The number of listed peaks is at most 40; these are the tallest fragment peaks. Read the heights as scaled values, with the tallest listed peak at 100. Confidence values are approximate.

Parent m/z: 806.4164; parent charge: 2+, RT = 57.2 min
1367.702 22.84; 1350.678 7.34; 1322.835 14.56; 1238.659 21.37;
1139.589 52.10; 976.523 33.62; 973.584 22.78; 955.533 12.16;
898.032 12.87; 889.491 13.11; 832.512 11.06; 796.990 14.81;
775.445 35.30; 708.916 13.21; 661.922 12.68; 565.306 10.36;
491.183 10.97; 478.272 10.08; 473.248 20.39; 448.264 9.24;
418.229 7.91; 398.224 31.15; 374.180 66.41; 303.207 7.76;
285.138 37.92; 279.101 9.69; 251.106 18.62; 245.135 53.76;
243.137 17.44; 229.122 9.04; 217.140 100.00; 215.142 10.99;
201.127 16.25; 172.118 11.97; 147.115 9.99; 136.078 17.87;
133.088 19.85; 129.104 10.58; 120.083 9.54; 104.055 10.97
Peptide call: MIEVYSNPLFDGVK [0.99]
Mods: none; Calculated mass: 1610.8014 Da; Bonds covered: 9 of 13; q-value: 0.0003
Fragment annotation: Imm-M (104.055); Imm-F (120.083); y1-H2O (129.104); Imm-Y (136.078); y1 (147.115); int EV-CO (201.127); int IE-CO (215.142); a2 (217.140); int EV (229.122); int IE (243.137); b2 (245.135); int YS (251.106); y3 (303.207); b3 (374.180); b4 (473.248); y5 (565.306); y7 (775.445); y8 (889.491); y9 (976.523); y10 (1139.589); y11 (1238.659); y12-NH3 (1350.678); y12 (1367.702)

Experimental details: Sample conditions: material: bacterial cells; medium: meat simulation medium; time: exponential growth phase. The protease here was trypsin. Fragmentation was carried out by HCD, with Q Exactive HF-X as the instrument.